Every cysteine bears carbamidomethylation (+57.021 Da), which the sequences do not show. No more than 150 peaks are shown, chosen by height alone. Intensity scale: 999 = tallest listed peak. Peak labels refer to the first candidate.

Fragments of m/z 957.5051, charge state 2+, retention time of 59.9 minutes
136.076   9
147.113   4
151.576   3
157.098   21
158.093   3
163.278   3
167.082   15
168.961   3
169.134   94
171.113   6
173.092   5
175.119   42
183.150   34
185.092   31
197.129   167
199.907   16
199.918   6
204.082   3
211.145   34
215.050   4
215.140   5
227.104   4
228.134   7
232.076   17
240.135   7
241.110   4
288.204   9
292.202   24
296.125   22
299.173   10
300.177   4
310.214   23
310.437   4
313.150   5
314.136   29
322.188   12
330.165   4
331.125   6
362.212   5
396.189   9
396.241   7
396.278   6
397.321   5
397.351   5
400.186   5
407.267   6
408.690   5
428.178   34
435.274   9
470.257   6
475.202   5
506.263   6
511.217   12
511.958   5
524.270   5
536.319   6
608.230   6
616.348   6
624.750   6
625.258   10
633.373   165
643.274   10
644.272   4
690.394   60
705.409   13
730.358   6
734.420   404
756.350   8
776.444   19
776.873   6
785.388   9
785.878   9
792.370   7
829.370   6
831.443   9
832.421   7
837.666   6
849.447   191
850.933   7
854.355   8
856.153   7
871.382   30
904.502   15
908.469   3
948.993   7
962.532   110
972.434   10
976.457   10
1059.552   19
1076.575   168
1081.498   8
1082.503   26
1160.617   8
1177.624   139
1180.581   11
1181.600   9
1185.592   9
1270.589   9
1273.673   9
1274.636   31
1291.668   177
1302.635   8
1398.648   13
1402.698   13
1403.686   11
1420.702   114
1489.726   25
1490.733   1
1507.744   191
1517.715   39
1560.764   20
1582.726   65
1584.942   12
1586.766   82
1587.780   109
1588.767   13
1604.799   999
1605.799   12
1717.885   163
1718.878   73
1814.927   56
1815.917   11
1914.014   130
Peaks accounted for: 175.119 = y1, 288.204 = y2, 435.274 = y3, 536.319 = y4, 633.373 = y5, 734.420 = y6, 849.447 = y7, 962.532 = y8, 1076.575 = y9, 1177.624 = y10, 1291.668 = y11, 1420.702 = y12, 1507.744 = y13, 1604.799 = y14, 1717.885 = y15, 1814.927 = y16, 197.129 = b2, 310.214 = b3, 407.267 = b4, 1180.581 = b11, 158.093 = y1-NH3, 616.348 = y5-NH3, 831.443 = y7-H2O, 832.421 = y7-NH3, 1059.552 = y9-NH3, 1274.636 = y11-NH3, 1402.698 = y12-H2O, 1489.726 = y13-H2O, 1587.780 = y14-NH3, 850.933 = y15-NH3++, 292.202 = b3-H2O, 169.134 = a2, 948.993 = prec-NH3++, 157.098 = internal PS-CO, 167.082 = internal PS-H2O, 183.150 = internal PL-CO, 185.092 = internal PS, 211.145 = internal PL, 228.134 = internal NL, 296.125 = internal PSE-H2O, 314.136 = internal PSE, 330.165 = internal LDT, 331.125 = internal SEN, 428.178 = internal PSEN, 524.270 = internal PLPSE, 1490.733 = y13-H2O isotope, 1605.799 = y14 isotope, 1718.878 = y15 isotope, 1815.917 = y16 isotope
Candidate peptides:
- VPLPSENTNLDTPTFLR - secure
Mods: none
Calculated monoisotopic mass: 1912.9894 Da
Precursor mass error: +3.2 ppm
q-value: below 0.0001
Protein: Cell division protein FtsZ (ftsZ, A0A0B7GQU0)
Residues: 395-411
Neutral mass: 1912.996 Da
Order not shown by the fragments: none

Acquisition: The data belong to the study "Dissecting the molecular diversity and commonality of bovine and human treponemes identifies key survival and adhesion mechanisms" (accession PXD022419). Conditions of this sample: organism: Treponema phagedenis; material: cell pellet. Peptides were generated by digestion with trypsin. MS/MS acquired on Q Exactive.